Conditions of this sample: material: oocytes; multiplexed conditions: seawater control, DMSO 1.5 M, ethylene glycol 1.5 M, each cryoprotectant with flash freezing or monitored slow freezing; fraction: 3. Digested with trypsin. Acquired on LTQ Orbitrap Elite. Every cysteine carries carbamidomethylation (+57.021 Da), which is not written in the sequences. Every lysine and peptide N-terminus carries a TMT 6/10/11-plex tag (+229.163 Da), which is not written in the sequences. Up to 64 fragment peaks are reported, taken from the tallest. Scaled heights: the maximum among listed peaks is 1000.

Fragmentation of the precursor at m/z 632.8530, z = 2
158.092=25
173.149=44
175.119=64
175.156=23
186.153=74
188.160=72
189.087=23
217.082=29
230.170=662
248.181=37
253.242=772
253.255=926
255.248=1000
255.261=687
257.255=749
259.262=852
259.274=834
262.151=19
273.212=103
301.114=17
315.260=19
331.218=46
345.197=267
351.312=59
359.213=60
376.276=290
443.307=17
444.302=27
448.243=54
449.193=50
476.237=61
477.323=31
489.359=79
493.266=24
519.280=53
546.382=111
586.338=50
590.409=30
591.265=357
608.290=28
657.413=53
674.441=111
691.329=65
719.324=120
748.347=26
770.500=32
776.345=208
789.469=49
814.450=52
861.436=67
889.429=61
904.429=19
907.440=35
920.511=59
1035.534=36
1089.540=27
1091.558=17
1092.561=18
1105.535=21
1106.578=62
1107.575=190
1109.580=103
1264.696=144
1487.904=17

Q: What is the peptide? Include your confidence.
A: DMDQGIK [99%]

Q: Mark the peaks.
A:
230.170  whole tag
345.197  b1
376.276  y1
448.243  a2
476.237  b2
489.359  y2
546.382  y3
591.265  b3
657.413  y4-NH3
674.441  y4
691.329  a4
719.324  b4
748.347  a5
776.345  b5
789.469  y5
861.436  a6
889.429  b6
920.511  y6
1264.696  p

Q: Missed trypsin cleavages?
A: None present.

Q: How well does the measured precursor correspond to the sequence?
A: +1.2 ppm, based on a calculated m/z of 632.8522.

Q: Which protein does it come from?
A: Ubiquinol-cytochrome c reductase core subunit 2 (MGAL_10B022994, A0A8B6BL03), residues 353 to 359 (not unique: other genes encoding it, 1).

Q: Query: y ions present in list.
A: y1, y2, y3, y4, y5 and y6.